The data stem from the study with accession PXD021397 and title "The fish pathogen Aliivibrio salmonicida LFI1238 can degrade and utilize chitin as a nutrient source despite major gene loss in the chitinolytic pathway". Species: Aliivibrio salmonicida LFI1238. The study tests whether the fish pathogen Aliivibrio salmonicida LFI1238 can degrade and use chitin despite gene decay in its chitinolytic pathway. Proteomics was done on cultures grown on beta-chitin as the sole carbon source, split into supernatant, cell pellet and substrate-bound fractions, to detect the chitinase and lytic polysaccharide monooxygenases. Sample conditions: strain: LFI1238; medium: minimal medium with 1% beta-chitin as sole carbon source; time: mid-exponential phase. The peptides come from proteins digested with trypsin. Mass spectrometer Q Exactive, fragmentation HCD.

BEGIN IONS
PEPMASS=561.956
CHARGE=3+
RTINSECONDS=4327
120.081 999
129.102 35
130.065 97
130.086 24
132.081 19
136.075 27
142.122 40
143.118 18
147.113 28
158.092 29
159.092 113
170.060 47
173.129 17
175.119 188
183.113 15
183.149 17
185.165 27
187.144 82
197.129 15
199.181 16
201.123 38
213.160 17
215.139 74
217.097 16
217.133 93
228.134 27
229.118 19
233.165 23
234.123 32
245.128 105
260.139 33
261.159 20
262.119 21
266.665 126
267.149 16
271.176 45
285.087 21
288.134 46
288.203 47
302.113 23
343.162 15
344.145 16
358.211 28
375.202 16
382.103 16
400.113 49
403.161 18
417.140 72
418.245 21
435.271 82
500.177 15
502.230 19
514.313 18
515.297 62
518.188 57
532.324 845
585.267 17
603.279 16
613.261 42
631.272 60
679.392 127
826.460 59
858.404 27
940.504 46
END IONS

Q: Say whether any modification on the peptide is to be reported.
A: None to report.

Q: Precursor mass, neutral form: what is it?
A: First m/z − 1.00728, then × 3: 1682.846 Da.

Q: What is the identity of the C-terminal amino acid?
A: R, that is, arginine.

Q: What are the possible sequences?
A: ITWDDINFFPFLR
Estimated confidence: 99%

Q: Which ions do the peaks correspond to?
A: 175.119 y1, 288.203 y2, 435.271 y3, 532.324 y4, 266.665 y4^2+, 679.392 y5, 826.460 y6, 940.504 y7, 215.139 b2, 631.272 b5, 858.404 b7, 158.092 y1-NH3, 271.176 y2-NH3, 418.245 y3-NH3, 514.313 y4-H2O, 515.297 y4-NH3, 197.129 b2-H2O, 613.261 b5-H2O, 187.144 a2, 603.279 a5, 201.123 DI-CO internal, 217.133 FP-CO internal, 228.134 IN internal, 229.118 DI internal, 233.165 FL-CO internal, 234.123 NF-CO internal, 245.128 FP internal, 260.139 TW-CO internal, 261.159 FL internal, 262.119 NF internal, 288.134 TW internal, 302.113 WD internal, 343.162 DIN internal, 344.145 DDI internal, 358.211 PFL internal, 375.202 INF internal, 403.161 TWD internal, 417.140 WDD internal, 518.188 TWDD internal, 120.081 imm. F, 159.092 imm. W

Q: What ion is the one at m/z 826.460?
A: The identity of the m/z 826.460 peak is y6: the last 6 residues (FFPFLR), charge 1+.

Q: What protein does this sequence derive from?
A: Glutaredoxin 2 (grxB, B6EH64), residues 169 to 181.

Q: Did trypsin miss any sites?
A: No missed sites.

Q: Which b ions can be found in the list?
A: b2, b5 and b7.